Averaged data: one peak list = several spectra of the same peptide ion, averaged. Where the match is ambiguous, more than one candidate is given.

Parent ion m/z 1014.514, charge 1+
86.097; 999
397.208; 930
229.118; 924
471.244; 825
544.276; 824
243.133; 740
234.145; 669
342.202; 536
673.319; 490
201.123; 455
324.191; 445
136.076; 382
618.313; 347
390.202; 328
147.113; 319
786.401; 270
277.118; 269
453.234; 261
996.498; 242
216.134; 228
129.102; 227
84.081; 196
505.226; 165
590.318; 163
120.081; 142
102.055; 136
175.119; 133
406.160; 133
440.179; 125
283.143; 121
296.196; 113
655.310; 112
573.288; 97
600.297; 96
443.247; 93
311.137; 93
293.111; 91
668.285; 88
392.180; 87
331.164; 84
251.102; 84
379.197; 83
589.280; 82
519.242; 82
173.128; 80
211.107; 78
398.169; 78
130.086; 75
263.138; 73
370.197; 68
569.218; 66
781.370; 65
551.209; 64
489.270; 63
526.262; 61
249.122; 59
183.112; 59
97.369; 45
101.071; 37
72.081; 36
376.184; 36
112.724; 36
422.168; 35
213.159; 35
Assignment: EVIEFYSK (confidence 0.99)
Calculated mass: 1013.5070 Da; Explained intensity: 84%; Bond coverage: 6 of 7; Protein match: Trigger factor (tig, P0A850); Organism: Escherichia coli; Stretches of unproven order: E1-V2
Fragment annotation: 72.081 [immonium V], 84.081 [immonium K-17], 86.097 [immonium L/I], 102.055 [a(1)], 120.081 [immonium F], 129.102 [y(1)-18], 136.076 [immonium Y], 147.113 [y(1)], 201.123 [a(2)], 213.159 [internal VI], 216.134 [y(2)-18], 229.118 [b(2)], 234.145 [y(2)], 243.133 [internal IE], 249.122 [internal EF-28], 251.102 [internal YS], 277.118 [internal EF], 283.143 [internal FY-28], 311.137 [internal FY], 342.202 [b(3)], 379.197 [y(3)-18], 390.202 [internal IEF], 397.208 [y(3)], 398.169 [internal FYS], 422.168 [internal EFY-18], 440.179 [internal EFY], 443.247 [a(4)], 453.234 [b(4)-18], 471.244 [b(4)], 489.270 [internal VIEF], 526.262 [y(4)-18], 544.276 [y(4)], 590.318 [a(5)], 600.297 [b(5)-18], 618.313 [b(5)], 655.310 [y(5)-18], 673.319 [y(5)], 781.370 [b(6)], 786.401 [y(6)], 996.498 [prec-18]

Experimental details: The sample analysed here came from Escherichia coli. The fragmentation method was HCD.